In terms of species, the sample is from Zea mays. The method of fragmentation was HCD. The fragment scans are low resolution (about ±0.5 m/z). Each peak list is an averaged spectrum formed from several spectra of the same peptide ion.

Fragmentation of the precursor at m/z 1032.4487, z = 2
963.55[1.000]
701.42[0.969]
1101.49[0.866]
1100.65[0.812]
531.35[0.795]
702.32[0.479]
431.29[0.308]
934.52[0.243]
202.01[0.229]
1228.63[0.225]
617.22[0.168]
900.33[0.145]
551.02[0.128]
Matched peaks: 531.35 y5, 701.42 y7 +GL, 963.55 y9 +VY, 1100.65 y10 +H, 551.02 y10^2, 1228.63 y11 +Q, 202.01 b2 +NS, 1101.49 b10, 617.22 b6-NH3, 702.32 y7 13C
Candidates:
* NSSDDDSDQHVYGLTPASR (prob. 90%)
Calculated monoisotopic mass: 2062.8828 Da; Explained intensity: 89%; Bond coverage: 6 of 18; Order taken from the database: N1-S2, S3-D8, V11-Y12, G13-L14, T15-R19